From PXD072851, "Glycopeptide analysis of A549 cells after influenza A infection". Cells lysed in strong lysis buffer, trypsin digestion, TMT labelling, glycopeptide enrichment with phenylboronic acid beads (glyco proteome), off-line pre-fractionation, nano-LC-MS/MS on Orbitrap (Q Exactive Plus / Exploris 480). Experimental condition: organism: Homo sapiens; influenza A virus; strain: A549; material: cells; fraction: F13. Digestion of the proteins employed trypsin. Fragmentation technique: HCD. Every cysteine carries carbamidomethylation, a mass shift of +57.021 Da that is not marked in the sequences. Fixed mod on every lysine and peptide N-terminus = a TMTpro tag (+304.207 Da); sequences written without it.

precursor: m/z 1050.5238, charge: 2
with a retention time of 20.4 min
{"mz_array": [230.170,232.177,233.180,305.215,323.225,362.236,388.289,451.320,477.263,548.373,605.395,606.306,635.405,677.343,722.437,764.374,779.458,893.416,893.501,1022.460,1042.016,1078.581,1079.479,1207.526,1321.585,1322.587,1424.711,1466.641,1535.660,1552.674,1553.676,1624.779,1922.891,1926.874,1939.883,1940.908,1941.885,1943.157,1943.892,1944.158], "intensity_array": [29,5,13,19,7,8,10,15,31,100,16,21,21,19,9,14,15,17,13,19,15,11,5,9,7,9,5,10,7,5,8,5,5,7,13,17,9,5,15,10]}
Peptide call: GDEASEEGQNGSSPK, 99%
Formula: C73[13C]14H140N20[15N]4O35
Calculated monoisotopic mass: 2099.0264 Da
Bonds covered: 14 of 14
From protein: Alpha-adducin (ADD1, P35611)
Location: 453-467
Species: Homo sapiens
Precursor neutral mass: 2099.033 Da
Stretches of unproven order: none
Ions assigned: 305.215 [cleaved tag], 362.236 [b_1], 451.320 [y_1], 477.263 [b_2], 548.373 [y_2], 606.306 [b_3], 635.405 [y_3], 677.343 [b_4], 722.437 [y_4], 764.374 [b_5], 779.458 [y_5], 893.416 [b_6], 893.501 [y_6], 1022.460 [b_7], 1042.016 [precursor-17(2+)], 1078.581 [y_8], 1079.479 [b_8], 1321.585 [b_10], 1322.587 [b_10 iso1], 1552.674 [b_13], 1553.676 [b_13 iso1]